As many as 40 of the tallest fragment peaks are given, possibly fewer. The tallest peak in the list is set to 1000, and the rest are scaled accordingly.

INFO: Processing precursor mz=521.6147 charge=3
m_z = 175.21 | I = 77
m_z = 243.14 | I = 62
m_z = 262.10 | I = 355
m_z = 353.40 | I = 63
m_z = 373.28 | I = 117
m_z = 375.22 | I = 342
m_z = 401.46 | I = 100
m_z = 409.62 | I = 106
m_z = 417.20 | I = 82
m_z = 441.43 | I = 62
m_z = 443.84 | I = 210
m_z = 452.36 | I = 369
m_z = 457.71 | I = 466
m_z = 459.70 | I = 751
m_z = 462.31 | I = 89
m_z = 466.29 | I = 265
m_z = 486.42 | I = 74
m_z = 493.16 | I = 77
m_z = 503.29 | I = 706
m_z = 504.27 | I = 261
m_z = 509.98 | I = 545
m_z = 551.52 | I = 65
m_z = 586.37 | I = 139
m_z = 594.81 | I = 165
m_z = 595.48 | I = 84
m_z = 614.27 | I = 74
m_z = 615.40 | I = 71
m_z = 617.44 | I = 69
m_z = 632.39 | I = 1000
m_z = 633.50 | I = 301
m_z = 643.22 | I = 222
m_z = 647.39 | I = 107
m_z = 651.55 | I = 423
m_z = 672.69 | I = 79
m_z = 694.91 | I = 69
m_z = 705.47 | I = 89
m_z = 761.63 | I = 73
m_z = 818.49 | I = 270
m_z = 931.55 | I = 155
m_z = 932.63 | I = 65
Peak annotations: {"175.21": "y1", "262.10": "y2", "373.28": "y6++", "375.22": "y3", "409.62": "b8++", "466.29": "b9++", "503.29": "y4", "504.27": "y4 isotope", "594.81": "b11++", "614.27": "y5-H2O", "632.39": "y5", "633.50": "y5 isotope", "647.39": "b6", "651.55": "b12++", "694.91": "b13++", "818.49": "b8", "931.55": "b9", "932.63": "b9 isotope"}
Assignment: APHIDINGLEQLSR (confidence 0.99)
Calculated monoisotopic mass: 1561.8213 Da; Explained intensity: 56%; Order not shown by the fragments: A1-I6, N7-G8

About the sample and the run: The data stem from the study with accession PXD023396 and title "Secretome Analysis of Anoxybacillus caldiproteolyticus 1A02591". Origin (species): Thermaerobacillus caldiproteolyticus. Culture supernatant after 12 h at 55°C in casein medium; proteins precipitated with TCA/acetone, denatured in guanidine-HCl, reduced, alkylated, trypsin digested, ZipTip C18 desalted; LC-MS/MS on LTQ Orbitrap Elite. Recorded for this sample: strain: 1A02591; material: culture supernatant (secretome); medium: casein medium (0.3% casein, 0.2% yeast extract, artificial seawater, pH 7.5); time: 12 h growth at 55°C; extract: TCA/acetone precipitated proteins, trypsin digest; genome: JAEILW000000000. The protease here was trypsin. Instrument = LTQ Orbitrap Elite; fragmentation = CID. Fragment m/z values are accurate only to about 0.5.